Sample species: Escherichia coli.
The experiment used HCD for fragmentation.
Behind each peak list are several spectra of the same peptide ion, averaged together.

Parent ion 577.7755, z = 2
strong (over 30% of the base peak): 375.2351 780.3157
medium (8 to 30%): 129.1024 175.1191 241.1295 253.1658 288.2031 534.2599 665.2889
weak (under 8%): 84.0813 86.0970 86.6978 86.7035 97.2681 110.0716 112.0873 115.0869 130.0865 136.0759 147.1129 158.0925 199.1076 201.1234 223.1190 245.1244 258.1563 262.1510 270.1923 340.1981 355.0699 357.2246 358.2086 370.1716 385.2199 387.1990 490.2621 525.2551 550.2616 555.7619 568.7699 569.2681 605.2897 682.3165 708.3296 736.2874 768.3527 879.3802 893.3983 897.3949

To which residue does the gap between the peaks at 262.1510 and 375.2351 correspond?
Observed difference: 113.0841. Matching residue: leucine or isoleucine (L/I). Residue mass: 113.0841.

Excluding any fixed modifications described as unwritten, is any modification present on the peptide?
Modifications to report: none.

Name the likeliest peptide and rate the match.
#1 TREYDDIRS (very high)

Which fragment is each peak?
immonium L/I: 86.0970
immonium R-NH3: 112.0873
immonium Y: 136.0759
b2-NH3: 241.1295
y2-NH3: 245.1244
b2: 258.1563
y2: 262.1510
internal-IR: 270.1923
y3-H2O: 357.2246
y3-NH3: 358.2086
b3-NH3: 370.1716
y3: 375.2351
internal-DIR: 385.2199
b3: 387.1990
y4: 490.2621
b8(2+): 525.2551
b4: 550.2616
p-H2O(2+): 568.7699
p-NH3(2+): 569.2681
y5: 605.2897
b5: 665.2889
y6: 768.3527
b6: 780.3157
y7-H2O: 879.3802
b7: 893.3983
y7: 897.3949

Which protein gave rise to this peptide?
Uncharacterized protein YjdJ (yjdJ, P39274), residues 82 to 90.